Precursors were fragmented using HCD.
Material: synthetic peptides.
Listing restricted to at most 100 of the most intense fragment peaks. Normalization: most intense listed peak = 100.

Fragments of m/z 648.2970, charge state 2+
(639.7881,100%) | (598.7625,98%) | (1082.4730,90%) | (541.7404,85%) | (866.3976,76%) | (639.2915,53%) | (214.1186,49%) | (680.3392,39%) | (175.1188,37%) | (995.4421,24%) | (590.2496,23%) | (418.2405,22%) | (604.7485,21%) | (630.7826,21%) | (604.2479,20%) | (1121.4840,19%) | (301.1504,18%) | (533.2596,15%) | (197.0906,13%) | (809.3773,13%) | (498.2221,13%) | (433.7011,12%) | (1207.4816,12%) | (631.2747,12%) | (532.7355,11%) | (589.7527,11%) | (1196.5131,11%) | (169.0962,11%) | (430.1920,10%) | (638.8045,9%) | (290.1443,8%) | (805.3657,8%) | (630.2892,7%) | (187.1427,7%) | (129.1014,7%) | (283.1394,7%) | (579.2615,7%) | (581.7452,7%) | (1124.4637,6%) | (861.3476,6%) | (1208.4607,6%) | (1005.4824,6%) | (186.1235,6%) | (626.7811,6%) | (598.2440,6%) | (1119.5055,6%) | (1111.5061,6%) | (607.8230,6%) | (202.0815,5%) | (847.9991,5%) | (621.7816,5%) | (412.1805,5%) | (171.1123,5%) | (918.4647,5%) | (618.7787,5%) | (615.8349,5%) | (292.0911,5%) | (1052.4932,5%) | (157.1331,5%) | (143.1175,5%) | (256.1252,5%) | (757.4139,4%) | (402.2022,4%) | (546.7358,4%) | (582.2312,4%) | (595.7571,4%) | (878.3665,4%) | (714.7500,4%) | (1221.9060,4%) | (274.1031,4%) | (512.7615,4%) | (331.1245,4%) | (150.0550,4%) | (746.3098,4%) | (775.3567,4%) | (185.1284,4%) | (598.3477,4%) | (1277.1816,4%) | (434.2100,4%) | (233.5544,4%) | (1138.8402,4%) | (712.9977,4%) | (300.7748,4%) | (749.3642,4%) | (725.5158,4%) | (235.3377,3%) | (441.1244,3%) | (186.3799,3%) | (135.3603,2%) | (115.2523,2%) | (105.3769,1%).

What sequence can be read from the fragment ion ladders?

The precursor at m/z 648.2970 with charge 2+ has a neutral mass of 1294.579 Da.

y ladder (C-terminus first), start = water + proton (19.018):
y1 175.1188: +156.1010 = R
y2 290.1443: +115.0255 = D
y3 418.2405: +128.0962 = K
y5 680.3392: +262.0987 = possibly D + F, or M + M
y6 809.3773: +129.0381 = E
y7 866.3976: +57.0203 = G
y8 995.4421: +129.0445 = E
y9 1082.4730: +87.0309 = S
y10 1196.5131: +114.0401 = N
From the final y ion to the full peptide (MH+): 99.07 = V

In the b series, reading runs from the N-terminus and begins at a proton (1.007):
b2 214.1186: +213.1113 = possibly G + R, or N + V
b3 301.1504: +87.0318 = S
b4 430.1920: +129.0416 = E
b? 1121.4840: +691.2920 = a gap of unknown composition
Delta mass, final b ion to full peptide (MH+ minus water): 156.09 = R

Putting the steps together: VNSEGE<262.0987>KDR. This is not a full sequence.

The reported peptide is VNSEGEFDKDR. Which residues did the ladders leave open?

262.0987 = FD (calculated 262.095)
Total: 1294.579 Da calculated, 1294.579 Da from the precursor.

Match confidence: confident
Peak assignments: 175.1188 is y1, 186.1235 is a2, 197.0906 is b2-NH3, 202.0815 is int(NS), 214.1186 is b2, 274.1031 is int(SEG), 283.1394 is b3-H2O, 290.1443 is y2, 301.1504 is b3, 331.1245 is int(NSE), 412.1805 is b4-H2O, 418.2405 is y3, 430.1920 is b4, 433.7011 is y7^2+, 498.2221 is y8^2+, 532.7355 is y9-H2O^2+, 541.7404 is y9^2+, 589.7527 is y10-H2O^2+, 590.2496 is y10-NH3^2+, 598.2440 is b6-H2O, 598.7625 is y10^2+, 639.2915 is p-H2O^2+, 639.7881 is p-NH3^2+, 680.3392 is y5, 809.3773 is y6, 866.3976 is y7, 995.4421 is y8, 1082.4730 is y9, 1121.4840 is b10, 1196.5131 is y10